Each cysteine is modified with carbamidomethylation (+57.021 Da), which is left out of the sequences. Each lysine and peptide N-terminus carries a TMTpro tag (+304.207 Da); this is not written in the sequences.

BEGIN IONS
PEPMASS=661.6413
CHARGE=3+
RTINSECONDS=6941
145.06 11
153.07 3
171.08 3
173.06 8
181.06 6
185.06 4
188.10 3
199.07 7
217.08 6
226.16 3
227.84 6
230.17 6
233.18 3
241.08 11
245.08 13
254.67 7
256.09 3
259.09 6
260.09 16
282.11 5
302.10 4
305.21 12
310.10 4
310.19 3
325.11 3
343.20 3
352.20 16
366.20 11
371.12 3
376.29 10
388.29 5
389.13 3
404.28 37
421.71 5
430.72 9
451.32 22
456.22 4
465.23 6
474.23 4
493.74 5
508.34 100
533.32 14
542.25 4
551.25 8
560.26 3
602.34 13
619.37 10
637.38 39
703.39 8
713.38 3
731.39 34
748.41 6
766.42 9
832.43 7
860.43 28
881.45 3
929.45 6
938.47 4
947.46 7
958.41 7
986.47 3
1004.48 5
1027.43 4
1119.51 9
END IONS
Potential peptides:
1. VES[Phospho]EESGDEEGK [firm, 99%]
Modifications: phosphorylation on S3 | Chemical formula: C66[13C]14H130N15[15N]4O36P | Monoisotopic mass: 1981.9015 Da | Precursor error: +0.3 ppm | Cleavages seen: 9 of 11 | Precursor neutral mass: 1981.902 Da | Order taken from the database: S3-E5
Fragment matches:
451.32	y1
226.16	y1++
508.34	y2
254.67	y2++
637.38	y3
766.42	y4
881.45	y5
938.47	y6
404.28	b1
533.32	b2
958.41	b5
619.37	y3-H2O
310.19	y3-H2O++
748.41	y4-H2O
602.34	b3-H3PO4
731.39	b4-H3PO4
860.43	b5-H3PO4
947.46	b6-H3PO4
1027.43	b6-H2O
1004.48	b7-H3PO4
1119.51	b8-H3PO4
376.29	a1
145.06	int SG
173.06	int GD
199.07	int ES-H2O
217.08	int ES
241.08	int EE-H2O
245.08	int DE
259.09	int EE
260.09	int SGD
302.10	int GDE
389.13	int ESGD
305.21	tag ion

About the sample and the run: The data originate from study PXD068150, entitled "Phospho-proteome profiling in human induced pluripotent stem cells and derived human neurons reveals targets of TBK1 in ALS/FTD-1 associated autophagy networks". The specimen is from Homo sapiens. Experimental condition: method: TMTpro 18-plex, Orbitrap HCD MS2. The digesting enzyme was trypsin. Fragmentation technique: HCD.